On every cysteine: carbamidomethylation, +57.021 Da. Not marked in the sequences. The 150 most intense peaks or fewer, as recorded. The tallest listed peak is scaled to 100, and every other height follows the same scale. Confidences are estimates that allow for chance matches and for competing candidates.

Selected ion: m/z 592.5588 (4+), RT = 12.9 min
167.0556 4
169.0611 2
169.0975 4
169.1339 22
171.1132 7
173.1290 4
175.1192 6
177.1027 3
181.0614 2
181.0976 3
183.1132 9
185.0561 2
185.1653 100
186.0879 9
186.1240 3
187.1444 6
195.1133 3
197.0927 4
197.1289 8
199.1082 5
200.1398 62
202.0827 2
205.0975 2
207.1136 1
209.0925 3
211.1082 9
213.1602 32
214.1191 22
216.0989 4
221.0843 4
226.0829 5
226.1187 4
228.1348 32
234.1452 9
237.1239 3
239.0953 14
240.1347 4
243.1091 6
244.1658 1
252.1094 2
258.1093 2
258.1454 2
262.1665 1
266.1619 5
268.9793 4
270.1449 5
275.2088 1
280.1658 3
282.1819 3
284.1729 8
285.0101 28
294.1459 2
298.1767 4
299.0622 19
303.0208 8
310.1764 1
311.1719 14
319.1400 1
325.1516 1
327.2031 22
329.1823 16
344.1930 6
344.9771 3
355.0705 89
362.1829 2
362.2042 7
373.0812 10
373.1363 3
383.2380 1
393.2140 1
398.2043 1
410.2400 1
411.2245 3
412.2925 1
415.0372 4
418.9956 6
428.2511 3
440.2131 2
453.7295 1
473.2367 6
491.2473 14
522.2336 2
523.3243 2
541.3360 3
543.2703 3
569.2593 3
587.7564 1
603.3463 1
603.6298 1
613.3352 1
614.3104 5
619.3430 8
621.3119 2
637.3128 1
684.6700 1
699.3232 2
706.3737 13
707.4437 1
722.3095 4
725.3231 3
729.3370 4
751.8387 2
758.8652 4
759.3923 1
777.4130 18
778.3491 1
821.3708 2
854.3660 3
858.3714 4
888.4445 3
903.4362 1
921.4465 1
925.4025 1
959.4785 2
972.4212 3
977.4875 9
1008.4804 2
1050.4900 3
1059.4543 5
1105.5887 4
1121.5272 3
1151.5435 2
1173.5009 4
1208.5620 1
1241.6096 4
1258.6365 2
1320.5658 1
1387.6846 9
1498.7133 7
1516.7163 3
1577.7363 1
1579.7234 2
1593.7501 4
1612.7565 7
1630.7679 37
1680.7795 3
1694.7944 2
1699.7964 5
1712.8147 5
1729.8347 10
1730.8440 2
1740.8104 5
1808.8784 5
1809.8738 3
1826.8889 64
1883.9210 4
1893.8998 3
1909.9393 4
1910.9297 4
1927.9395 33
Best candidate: IVNITPVNEEH(ox)KAEASKEQSK (leaning, 75%)
Fragment ions: y2 234.1452, y3 362.2042, y4 491.2473, y5 619.3430, y5++ 310.1764, y6 706.3737, y7 777.4130, y8++ 453.7295, y9 977.4875, y10 1105.5887, y11 1258.6365, y12 1387.6846, y13 1516.7163, y13++ 758.8652, y14 1630.7679, y15 1729.8347, y16 1826.8889, y17 1927.9395, b2 213.1602, b3 327.2031, b5 541.3360, y3-H2O 344.1930, y4-H2O 473.2367, y4-H2O++ 237.1239, y8-H2O 888.4445, y9-H2O 959.4785, y11-NH3 1241.6096, y11-NH3++ 621.3119, y13-H2O 1498.7133, y14-H2O 1612.7565, y15-NH3 1712.8147, y16-H2O 1808.8784, y17-H2O 1909.9393, b5-H2O 523.3243, a2 185.1653, int(PV-CO) 169.1339, int(TP-CO) 171.1132, int(TP-H2O) 181.0976, int(VN-CO) 186.1240, int(PV) 197.1289, int(TP) 199.1082, int(KA) 200.1398, int(VN) 214.1191, int(QS) 216.0989, int(NI) 228.1348, int(KE-H2O) 240.1347, int(EQ) 258.1093, int(KE) 258.1454, int(TPV-H2O) 280.1658, int(TPV) 298.1767, int(PVN) 311.1719, int(NIT) 329.1823, int(NEE) 373.1363, int(VNIT) 428.2511, int(PVNE) 440.2131, int(PVNEE) 569.2593, int(PVNEEH(ox)) 722.3095, y15 isotope 1730.8440, y16-H2O isotope 1809.8738, y17-H2O isotope 1910.9297

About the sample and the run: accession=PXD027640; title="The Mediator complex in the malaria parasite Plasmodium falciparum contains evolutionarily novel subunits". Taxonomy: Plasmodium falciparum 3D7. The sample: strain: 3D7; genotype: PfMed31 HA-tagged; treatment: bait: PfMed31-HA. Peptides were produced with trypsin as the protease. The spectra were recorded on Q Exactive.